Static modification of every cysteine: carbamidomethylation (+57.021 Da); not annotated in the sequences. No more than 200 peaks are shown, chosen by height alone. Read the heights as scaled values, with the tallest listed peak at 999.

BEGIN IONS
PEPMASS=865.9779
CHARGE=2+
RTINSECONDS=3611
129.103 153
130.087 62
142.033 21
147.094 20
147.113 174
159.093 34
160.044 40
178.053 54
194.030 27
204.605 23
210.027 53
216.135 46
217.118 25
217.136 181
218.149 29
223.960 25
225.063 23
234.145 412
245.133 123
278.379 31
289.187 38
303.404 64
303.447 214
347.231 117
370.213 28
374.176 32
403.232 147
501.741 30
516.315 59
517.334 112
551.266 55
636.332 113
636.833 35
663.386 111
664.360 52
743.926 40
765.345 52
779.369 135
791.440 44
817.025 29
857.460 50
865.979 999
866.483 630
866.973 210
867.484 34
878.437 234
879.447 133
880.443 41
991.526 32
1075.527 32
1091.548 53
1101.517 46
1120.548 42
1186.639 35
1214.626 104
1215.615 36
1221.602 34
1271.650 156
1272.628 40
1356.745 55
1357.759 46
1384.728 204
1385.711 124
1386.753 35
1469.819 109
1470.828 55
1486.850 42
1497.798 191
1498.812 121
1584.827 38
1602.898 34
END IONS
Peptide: MLEEQSQRVLGLISK - very high
PTMs: none | Mass error: +0.9 ppm | Share of listed intensity explained: 64% | Bonds covered: 9 of 14 | Protein's organism: Drosophila virilis | Precursor neutral mass: 1729.941 Da
Fragment annotation:
- y1+, 147.113
- y2+, 234.145
- y3+, 347.231
- y5+, 517.334
- y13+, 1486.850
- y13++, 743.926
- b2+, 245.133
- b3+, 374.176
- b8++, 501.741
- b9+, 1101.517
- b9++, 551.266
- b10+, 1214.626
- b11+, 1271.650
- b11++, 636.332
- b12+, 1384.728
- b13+, 1497.798
- b14+, 1584.827
- y1-H2O+, 129.103
- y1-NH3+, 130.087
- y2-H2O+, 216.135
- y2-NH3+, 217.118
- y13-NH3+, 1469.819
- y14-H2O++, 791.440
- a2+, 217.136
- prec-NH3++, 857.460
- prec++, 865.979
- b11++ iso1, 636.833
- prec++ iso1, 866.483
- y13-NH3+ iso1, 1470.828
- b13+ iso1, 1498.812

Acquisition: Sample: Drosophila virilis. Recorded for this sample: treatment: FLAG-only control pull-down; extract: anti-FLAG affinity purification, on-bead tryptic digest. Proteolysis: trypsin. Spectra from Q Exactive HF, fragmentation method HCD.